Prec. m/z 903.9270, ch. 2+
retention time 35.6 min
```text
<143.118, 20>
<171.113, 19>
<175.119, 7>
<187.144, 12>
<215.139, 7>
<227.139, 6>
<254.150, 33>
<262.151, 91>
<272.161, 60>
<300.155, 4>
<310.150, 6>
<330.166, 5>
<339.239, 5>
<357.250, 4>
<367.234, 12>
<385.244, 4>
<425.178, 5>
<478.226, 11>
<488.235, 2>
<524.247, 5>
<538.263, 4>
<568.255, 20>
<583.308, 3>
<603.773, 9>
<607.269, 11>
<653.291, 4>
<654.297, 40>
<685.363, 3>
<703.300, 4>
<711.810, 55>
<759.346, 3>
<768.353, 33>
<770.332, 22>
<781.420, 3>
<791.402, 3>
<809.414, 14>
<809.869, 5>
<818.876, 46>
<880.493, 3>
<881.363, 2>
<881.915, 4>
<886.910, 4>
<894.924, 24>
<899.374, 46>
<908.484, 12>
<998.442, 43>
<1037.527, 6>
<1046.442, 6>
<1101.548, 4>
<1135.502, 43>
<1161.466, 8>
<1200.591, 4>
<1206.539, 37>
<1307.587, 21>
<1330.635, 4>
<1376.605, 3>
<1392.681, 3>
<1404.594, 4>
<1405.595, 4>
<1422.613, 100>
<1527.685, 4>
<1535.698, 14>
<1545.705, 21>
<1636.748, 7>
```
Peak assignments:
y12	1422.61
y2	262.15
b3	272.16
y12^2+	711.81
y14^2+	818.88
y7	899.37
y9	1135.50
y8	998.44
y11^2+	654.30
y10	1206.54
b3-18	254.15
y13^2+	768.35
p-18^2+	894.92
y6	770.33
b14	1545.71
y11	1307.59
y9^2+	568.26
a2	143.12
b2	171.11
b8	809.41
y13	1535.70
b4-18	367.23
b9	908.48
internal-IT-28	187.14
y5	607.27
y4	478.23
y10^2+	603.77
y1	175.12
internal-IT	215.14
y14	1636.75
internal-TAH	310.15
b10	1037.53
internal-N(deam)TAH	425.18
internal-TIN(deam)	330.17
y14-18^2+	809.87
y12-17	1405.60
b4	385.24
y12-17^2+	703.30
b11	1200.59
b14-18	1527.69
a4	357.25
y12-18	1404.59
a8	781.42
a9	880.49
y13-18^2+	759.35
b6-18	583.31
b8-18	791.40
y7-18	881.36
What it could be:
#1 GITIN(deam)TAHVEYETDSR [near certain, 99%]
Modifications: deamidation on N5
Precursor mass error: -2.1 ppm
Intensity explained: 93%
Backbone bonds with an ion: 13 of 15
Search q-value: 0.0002
Protein's organism: Synechocystis sp.
Residues the ladder does not order: G1-I2, T13-D14

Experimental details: Origin (species): Synechocystis sp. PCC 6803 substr. GT-I. Sample conditions: strain: PCC 6803 substrain GT-I; material: cells; medium: BG-11; setting: turbidostat photobioreactor, artificial day-night light regime, 7% CO2. Proteolysis: trypsin. Run on Q Exactive HF, fragmented with HCD.